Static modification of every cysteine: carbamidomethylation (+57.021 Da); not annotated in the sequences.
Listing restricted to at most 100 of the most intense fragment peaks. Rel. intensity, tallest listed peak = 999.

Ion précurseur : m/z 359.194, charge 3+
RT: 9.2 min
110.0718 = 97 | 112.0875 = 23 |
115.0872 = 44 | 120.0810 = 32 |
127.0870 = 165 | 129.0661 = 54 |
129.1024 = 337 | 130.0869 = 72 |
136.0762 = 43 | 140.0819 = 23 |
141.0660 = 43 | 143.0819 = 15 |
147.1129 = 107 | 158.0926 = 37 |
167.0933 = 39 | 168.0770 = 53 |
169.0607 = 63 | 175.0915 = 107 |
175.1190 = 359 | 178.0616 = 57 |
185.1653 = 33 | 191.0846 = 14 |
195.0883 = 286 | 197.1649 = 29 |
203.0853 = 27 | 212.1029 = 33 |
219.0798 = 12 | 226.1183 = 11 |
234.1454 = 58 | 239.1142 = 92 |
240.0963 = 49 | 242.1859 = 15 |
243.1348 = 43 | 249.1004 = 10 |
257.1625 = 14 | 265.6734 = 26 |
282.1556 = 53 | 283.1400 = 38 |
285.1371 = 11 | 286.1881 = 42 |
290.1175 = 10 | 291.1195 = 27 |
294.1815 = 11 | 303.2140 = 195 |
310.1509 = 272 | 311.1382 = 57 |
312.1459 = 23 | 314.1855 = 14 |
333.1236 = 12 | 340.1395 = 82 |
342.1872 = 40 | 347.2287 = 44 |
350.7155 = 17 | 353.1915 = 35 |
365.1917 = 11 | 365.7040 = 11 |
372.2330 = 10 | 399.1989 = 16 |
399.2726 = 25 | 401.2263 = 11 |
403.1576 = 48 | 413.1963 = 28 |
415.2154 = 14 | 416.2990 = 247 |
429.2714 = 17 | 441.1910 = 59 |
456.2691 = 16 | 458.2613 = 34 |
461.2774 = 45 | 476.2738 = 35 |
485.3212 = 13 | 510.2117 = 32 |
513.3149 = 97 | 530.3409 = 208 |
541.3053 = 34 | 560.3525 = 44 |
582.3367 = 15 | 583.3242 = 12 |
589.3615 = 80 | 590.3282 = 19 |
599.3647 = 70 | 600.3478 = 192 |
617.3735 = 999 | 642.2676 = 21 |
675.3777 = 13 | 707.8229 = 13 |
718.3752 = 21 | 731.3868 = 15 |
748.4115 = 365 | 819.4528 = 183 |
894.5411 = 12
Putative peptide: QGAAMSNLKR
Assignment confidence: 99%
Calculated monoisotopic mass: 1074.5604 Da | Intensity explained: 63% | Protein's organism: Apis mellifera | Order taken from the database: Q1-A3
What each peak is: 112.0875 = Imm-R-NH3, 115.0872 = int(AA-CO), 129.0661 = int(GA), 143.0819 = int(AA), 158.0926 = a2, 168.0770 = b2-H2O, 169.0607 = b2-NH3, 175.0915 = int(AM-CO), 175.1190 = y1, 191.0846 = int(MS-CO), 203.0853 = int(AM), 219.0798 = int(MS), 239.1142 = b3-H2O, 240.0963 = b3-NH3, 242.1859 = int(LK), 257.1625 = y4-NH3^2+, 265.6734 = y4^2+, 286.1881 = y2-NH3, 290.1175 = int(AMS), 303.2140 = y2, 310.1509 = b4-H2O, 311.1382 = b4-NH3, 333.1236 = int(MSN), 353.1915 = parent-H2O^3+, 365.7040 = y6-H2O^2+, 399.2726 = y3-NH3, 401.2263 = y7-H2O^2+, 416.2990 = y3, 441.1910 = b5-H2O, 513.3149 = y4-NH3, 530.3409 = y4, 599.3647 = y5-H2O, 600.3478 = y5-NH3, 617.3735 = y5, 642.2676 = b7-H2O, 731.3868 = y6-NH3, 748.4115 = y6, 819.4528 = y7

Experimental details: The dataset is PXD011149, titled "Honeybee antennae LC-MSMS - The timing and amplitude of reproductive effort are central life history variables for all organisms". Taxonomy: Apis mellifera. Digestion: trypsin. MS/MS acquired on Q Exactive.